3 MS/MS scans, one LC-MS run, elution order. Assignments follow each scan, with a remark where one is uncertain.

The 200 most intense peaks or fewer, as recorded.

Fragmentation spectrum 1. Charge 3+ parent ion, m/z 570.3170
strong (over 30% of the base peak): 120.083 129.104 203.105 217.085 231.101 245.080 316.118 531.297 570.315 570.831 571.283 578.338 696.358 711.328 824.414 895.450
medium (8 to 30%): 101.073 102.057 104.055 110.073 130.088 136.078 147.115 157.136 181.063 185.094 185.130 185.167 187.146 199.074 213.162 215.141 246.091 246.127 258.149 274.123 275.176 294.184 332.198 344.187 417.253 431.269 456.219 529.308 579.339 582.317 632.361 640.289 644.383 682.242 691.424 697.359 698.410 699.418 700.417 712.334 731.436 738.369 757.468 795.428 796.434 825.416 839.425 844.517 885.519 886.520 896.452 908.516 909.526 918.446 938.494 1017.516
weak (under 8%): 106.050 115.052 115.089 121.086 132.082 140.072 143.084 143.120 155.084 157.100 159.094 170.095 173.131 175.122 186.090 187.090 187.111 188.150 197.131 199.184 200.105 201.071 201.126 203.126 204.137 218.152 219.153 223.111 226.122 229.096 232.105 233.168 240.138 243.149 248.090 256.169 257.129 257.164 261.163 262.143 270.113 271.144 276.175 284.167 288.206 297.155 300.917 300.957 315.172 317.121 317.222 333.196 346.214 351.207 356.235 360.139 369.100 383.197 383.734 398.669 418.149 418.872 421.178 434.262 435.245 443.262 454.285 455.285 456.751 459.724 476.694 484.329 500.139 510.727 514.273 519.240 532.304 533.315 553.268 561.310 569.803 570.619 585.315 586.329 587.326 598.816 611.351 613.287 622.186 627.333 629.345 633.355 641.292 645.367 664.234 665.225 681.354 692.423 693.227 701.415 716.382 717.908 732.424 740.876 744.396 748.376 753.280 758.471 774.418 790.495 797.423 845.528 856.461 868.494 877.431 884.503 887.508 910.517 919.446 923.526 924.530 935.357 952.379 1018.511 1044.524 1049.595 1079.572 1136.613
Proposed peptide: SWNKLSSDVIFVGQK picked at isotope +1, 0.99
Explained peaks: immonium Q (101.073) | immonium F (120.083) | immonium F iso1 (121.086) | y1-H2O (129.104) | y1-NH3 (130.088) | y1 (147.115) | immonium W (159.094) | a2 (246.127) | y2-H2O (257.164) | y2-NH3 (258.149) | b2 (274.123) | y2 (275.176) | y3-NH3 (315.172) | y3 (332.198) | y6²⁺ (346.214) | y4 (431.269) | b8²⁺ (459.724) | y10-H2O²⁺ (531.297) | y5-NH3 (561.310) | y5 (578.338) | y5 iso1 (579.339) | b5 (629.345) | y6 (691.424) | y6 iso1 (692.423) | b6 (716.382) | y13²⁺ (717.908) | y7 (790.495) | y8-H2O (887.508) | b8 (918.446) | b8 iso1 (919.446) | b9 (1017.516) | b9 iso1 (1018.511)

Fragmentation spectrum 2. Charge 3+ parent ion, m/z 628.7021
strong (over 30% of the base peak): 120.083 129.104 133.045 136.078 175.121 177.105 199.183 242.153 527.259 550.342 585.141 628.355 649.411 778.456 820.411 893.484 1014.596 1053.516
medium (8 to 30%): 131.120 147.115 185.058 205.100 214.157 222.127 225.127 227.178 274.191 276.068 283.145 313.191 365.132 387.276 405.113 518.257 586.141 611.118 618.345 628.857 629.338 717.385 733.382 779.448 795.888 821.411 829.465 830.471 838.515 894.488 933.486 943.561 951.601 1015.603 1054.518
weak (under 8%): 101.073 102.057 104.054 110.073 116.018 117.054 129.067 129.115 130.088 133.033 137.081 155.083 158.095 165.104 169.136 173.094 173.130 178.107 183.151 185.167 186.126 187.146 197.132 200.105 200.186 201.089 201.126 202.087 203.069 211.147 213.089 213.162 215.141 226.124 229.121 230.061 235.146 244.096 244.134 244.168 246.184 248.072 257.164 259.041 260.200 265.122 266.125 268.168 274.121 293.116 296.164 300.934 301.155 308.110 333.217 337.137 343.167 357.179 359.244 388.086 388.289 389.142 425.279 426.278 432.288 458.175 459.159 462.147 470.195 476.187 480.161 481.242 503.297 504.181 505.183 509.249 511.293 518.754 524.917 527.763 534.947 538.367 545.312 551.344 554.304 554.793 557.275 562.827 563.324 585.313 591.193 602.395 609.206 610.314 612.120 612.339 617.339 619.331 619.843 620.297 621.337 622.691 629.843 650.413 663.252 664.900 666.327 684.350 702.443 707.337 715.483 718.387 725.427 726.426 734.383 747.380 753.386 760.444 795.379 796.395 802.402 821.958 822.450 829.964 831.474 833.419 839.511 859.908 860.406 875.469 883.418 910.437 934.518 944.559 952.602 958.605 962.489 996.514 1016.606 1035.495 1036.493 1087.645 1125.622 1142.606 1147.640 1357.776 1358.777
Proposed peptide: LIDGKPITLISN(+0.98)GEVSVK, 0.90
Explained peaks: immonium E (102.057) | y1-H2O (129.104) | y1-NH3 (130.088) | y1 (147.115) | a2 (199.183) | a2 iso1 (200.186) | b2 (227.178) | y2 (246.184) | y3 (333.217) | y4 (432.288) | y7 (733.382) | y7 iso1 (734.383) | y8-H2O (802.402) | y8 (820.411) | y8 iso1 (821.411) | y16²⁺ (829.465) | y16²⁺ iso1 (829.964) | b8 (838.515) | b8 iso1 (839.511) | b9 (951.601) | b9 iso1 (952.602) | y11 (1147.640) | y13 (1357.776) | y13 iso1 (1358.777)

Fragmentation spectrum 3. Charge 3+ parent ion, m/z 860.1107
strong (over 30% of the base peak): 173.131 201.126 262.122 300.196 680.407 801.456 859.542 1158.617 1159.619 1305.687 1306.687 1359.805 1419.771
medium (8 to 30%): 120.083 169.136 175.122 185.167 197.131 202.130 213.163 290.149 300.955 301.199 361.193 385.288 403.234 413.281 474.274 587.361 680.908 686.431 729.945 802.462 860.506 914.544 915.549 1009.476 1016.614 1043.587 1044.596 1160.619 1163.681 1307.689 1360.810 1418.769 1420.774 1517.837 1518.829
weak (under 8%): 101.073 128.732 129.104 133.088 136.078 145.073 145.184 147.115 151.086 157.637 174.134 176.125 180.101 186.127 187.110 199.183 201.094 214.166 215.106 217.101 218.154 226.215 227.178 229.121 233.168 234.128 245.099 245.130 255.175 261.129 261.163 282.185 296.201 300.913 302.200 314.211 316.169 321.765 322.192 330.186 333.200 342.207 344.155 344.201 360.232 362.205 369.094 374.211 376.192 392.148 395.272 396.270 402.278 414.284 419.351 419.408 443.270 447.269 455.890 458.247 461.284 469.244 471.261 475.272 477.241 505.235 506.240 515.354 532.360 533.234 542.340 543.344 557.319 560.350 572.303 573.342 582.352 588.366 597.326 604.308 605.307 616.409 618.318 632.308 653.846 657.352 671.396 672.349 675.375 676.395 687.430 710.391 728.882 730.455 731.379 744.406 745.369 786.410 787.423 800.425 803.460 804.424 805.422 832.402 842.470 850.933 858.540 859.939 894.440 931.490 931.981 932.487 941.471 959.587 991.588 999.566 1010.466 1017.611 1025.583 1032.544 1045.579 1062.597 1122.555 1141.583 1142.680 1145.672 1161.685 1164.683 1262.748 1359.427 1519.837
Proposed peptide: DVEPFLKENAAQIIDYVVENDR picked at isotope +1, 0.50 / DVEPFLKEN(+0.98)AAQIIDYVVENDR, 0.05
Explained peaks for the first candidate: immonium Q (101.073) | immonium F (120.083) | immonium Y (136.078) | y1 (175.122) | y1 iso1 (176.125) | a2 (187.110) | b2 (215.106) | y2 (290.149) | b3 (344.155) | y8²⁺ (505.235) | y4 (533.234) | b10²⁺ (572.303) | y10²⁺ (618.318) | y5 (632.308) | y6 (731.379) | y7 (894.440) | b8-NH3 (941.471) | y8 (1009.476) | y9 (1122.555)

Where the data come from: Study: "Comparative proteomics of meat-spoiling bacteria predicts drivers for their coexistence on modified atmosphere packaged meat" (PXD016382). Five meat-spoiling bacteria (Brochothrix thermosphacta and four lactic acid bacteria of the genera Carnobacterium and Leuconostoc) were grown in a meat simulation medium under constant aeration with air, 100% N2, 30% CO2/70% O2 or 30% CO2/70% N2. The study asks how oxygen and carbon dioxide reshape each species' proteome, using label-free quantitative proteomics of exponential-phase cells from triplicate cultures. Sample details: material: bacterial cells; medium: meat simulation medium; time: exponential growth phase. Proteolysis was carried out with trypsin. The measurements used Q Exactive HF-X as the mass spectrometer and HCD for fragmentation.